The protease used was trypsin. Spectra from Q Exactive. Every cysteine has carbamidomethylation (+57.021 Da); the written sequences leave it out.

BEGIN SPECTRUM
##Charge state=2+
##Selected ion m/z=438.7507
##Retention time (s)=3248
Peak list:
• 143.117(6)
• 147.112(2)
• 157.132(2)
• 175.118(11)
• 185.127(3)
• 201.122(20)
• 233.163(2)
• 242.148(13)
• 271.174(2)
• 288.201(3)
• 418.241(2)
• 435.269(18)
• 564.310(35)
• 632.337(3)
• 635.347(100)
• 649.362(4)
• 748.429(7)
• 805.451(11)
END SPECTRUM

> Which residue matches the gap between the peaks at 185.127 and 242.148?
Measured gap 57.021 versus residue mass 57.021: a match to glycine (G).

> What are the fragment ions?
* 175.118 = y1
* 288.201 = y2
* 435.269 = y3
* 564.310 = y4
* 635.347 = y5
* 805.451 = y7
* 185.127 = b2
* 242.148 = b3
* 271.174 = y2-NH3
* 418.241 = y3-NH3
* 157.132 = a2

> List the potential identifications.
AIGAEFIR (high, 99%)

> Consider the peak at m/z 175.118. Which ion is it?
The ion y1 gives the peak at m/z 175.118; it corresponds to the last residue (R), charge 1+.

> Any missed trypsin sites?
There are none.

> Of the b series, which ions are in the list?
b2 and b3.